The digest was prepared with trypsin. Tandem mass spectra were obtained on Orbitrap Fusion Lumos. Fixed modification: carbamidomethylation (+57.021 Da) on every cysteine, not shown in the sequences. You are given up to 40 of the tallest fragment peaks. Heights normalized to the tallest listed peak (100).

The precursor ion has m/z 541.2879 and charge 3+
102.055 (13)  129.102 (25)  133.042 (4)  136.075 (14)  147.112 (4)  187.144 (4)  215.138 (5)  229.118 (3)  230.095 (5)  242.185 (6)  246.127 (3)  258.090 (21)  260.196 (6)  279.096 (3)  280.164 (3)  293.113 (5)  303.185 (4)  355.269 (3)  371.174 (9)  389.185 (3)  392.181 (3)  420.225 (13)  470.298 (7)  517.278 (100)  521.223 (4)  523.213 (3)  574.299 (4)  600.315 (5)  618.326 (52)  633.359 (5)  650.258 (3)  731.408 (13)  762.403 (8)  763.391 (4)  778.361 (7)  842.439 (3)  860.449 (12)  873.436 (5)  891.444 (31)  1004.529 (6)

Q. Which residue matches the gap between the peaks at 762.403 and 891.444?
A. Spacing 129.041 -> glutamate (E), residue mass 129.043.

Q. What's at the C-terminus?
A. Lysine (K)

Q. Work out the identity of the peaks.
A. 147.112 is y1 +K, 260.196 is y2 +L, 420.225 is y3 +C, 517.278 is y4 +P, 618.326 is y5 +T, 731.408 is y6 +I, 860.449 is y7 +E, 242.185 is b2 +LK, 355.269 is b3 +L, 470.298 is b4 +D, 633.359 is b5 +Y, 762.403 is b6 +E, 891.444 is b7 +E, 1004.529 is b8 +I, 129.102 is y1-H2O, 600.315 is y5-H2O, 842.439 is y7-H2O, 873.436 is b7-H2O, 187.144 is int(IT-CO), 215.138 is int(IT), 229.118 is int(LD), 230.095 is int(PC-CO), 258.090 is int(PC), 279.096 is int(DY), 293.113 is int(YE), 371.174 is int(PCL), 392.181 is int(LDY), 521.223 is int(LDYE), 102.055 is immonium E, 133.042 is immonium C(cam), 136.075 is immonium Y

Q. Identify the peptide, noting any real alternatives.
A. LKLDYEEITPCLK
Certainty: high

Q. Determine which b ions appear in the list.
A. b2, b3, b4, b5, b6, b7 and b8.

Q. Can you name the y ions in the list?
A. y1, y2, y3, y4, y5, y6 and y7.